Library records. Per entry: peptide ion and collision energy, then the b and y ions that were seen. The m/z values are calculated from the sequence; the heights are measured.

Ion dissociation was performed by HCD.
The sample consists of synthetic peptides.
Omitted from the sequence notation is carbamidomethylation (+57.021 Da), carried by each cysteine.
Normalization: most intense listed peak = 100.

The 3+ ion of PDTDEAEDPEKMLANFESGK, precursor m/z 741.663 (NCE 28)
147.113 12 y1+
204.134 15 y2+
213.087 64 b2+
291.166 36 y3+
314.135 21 b3+
420.209 10 y4+
429.162 27 b4+
558.204 19 b5+
562.792 20 y10++
567.277 9 y5+
627.313 2 y11++
629.241 10 b6+
675.840 100 y12++
679.774 5 b12++
681.320 19 y6+
733.353 21 y13++
736.316 57 b13++
752.357 44 y7+
758.284 17 b7+
797.875 10 y14++
833.393 31 y15++
865.441 41 y8+
873.311 64 b8+
897.914 22 y16++
955.428 21 y17++
996.482 40 y9+
1005.952 48 y18++
1063.465 47 y19++
1099.406 15 b10+
1124.577 5 y10+
1350.672 10 y12+

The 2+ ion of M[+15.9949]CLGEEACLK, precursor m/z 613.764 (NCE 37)
147.113 26 y1+
260.197 27 y2+
308.073 66 b2+
420.228 55 y3+
421.157 28 b3+
491.265 44 y4+
620.307 29 y5+
749.350 13 y6+
806.371 100 y7+
919.455 37 y8+
1079.486 11 y9+

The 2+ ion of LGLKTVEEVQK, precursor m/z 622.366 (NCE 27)
147.113 54 y1+
275.171 24 y2+
284.197 8 b3+
374.240 24 y3+
480.772 58 y8++
503.282 10 y4+
537.314 15 y9++
565.824 32 y10++
632.325 27 y5+
731.393 11 y6+
832.441 100 y7+
870.493 22 b8+
960.536 34 y8+
969.562 30 b9+

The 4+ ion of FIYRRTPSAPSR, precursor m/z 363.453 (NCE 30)
175.119 76 y1+
180.106 35 y3++
261.160 4 b2+
262.151 53 y2+
279.829 2 b6+++
341.191 14 b8+++
359.204 100 y3+
368.716 5 b5++
397.551 35 y10+++
419.240 20 b6++
430.241 9 y4+
435.246 77 y11+++
436.241 6 y8++
467.767 3 b7++
511.283 58 b8++
517.273 9 y5+
546.801 7 b9++
580.324 5 b4+
614.326 4 y6+

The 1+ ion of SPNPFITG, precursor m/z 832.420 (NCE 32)
185.092 29 b2+
290.171 16 y3+
299.135 34 b3+
396.188 24 b4+
534.292 61 y5+
543.256 100 b5+
656.340 41 b6+

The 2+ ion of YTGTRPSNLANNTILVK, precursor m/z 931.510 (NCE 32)
147.113 31 y1+
246.181 35 y2+
265.118 8 b2+
359.265 29 y3+
472.349 6 y4+
495.754 8 b9++
531.272 4 b10++
573.397 3 y5+
579.289 18 b5+
588.294 19 b11++
645.315 34 b12++
695.839 100 b13++
752.381 20 b14++
808.923 8 b15++
849.979 3 y16++
858.457 4 b16++
872.520 3 y8+
877.416 8 b8+
990.500 14 b9+
1061.537 36 b10+
1175.580 21 b11+
1283.732 11 y12+
1289.623 13 b12+
1390.671 30 b13+
1503.755 31 b14+
1616.839 30 b15+
1715.907 13 b16+

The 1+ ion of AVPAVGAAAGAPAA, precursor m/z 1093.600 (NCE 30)
258.145 100 y3+
268.166 92 b3+
329.182 10 y4+
339.203 49 b4+
438.271 29 b5+
457.241 6 y6+
495.293 24 b6+
528.278 8 y7+
566.330 59 b7+
637.367 75 b8+
656.336 5 y9+
708.404 49 b9+
765.425 83 b10+
836.462 67 b11+
923.495 21 y12+

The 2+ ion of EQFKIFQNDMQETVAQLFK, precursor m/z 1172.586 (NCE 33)
147.113 28 y1+
258.108 80 b2+
294.181 79 y2+
405.177 47 b3+
407.265 59 y3+
533.272 29 b4+
535.324 49 y4+
606.361 100 y5+
646.356 99 b5+
705.429 20 y6+
793.424 37 b6+
806.477 47 y7+
921.483 35 b7+
935.520 33 y8+
970.501 30 y16++
1035.526 13 b8+
1044.035 30 y17++
1063.578 25 y9+
1108.064 7 y18++
1150.553 11 b9+
1194.619 31 y10+
1309.646 11 y11+
1423.689 44 y12+
1551.747 26 y13+
1698.816 59 y14+
1811.900 12 y15+

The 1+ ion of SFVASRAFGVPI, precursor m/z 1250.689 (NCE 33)
229.155 51 y2+
235.108 57 b2+
334.176 71 b3+
405.213 58 b4+
648.346 100 b6+
719.383 20 b7+
846.483 16 y8+
923.473 54 b9+
1022.542 87 b10+
1119.595 13 b11+